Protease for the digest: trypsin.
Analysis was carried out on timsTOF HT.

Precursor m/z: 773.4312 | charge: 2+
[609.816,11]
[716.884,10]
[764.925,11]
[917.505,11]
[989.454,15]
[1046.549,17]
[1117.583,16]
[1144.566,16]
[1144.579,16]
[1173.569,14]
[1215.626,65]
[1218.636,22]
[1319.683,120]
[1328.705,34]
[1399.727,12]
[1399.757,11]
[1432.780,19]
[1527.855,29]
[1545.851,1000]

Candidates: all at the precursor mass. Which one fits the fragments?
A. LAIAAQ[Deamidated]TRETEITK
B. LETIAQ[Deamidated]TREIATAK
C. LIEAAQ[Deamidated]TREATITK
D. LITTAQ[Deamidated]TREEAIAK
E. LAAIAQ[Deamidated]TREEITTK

LITTAQ[Deamidated]TREEAIAK, candidate D. Matched b and y ions per candidate: 3 for A, 4 for B, 4 for C, 12 for D and 3 for E.

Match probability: 0.99
Matched peaks: y8 917.505 | y9 1046.549 | y10 1117.583 | y11 1218.636 | y11++ 609.816 | y12 1319.683 | y13 1432.780 | y13++ 716.884 | b10 1144.579 | b11 1215.626 | b12 1328.705 | b13 1399.757 | precursor-NH3++ 764.925 | precursor 1545.851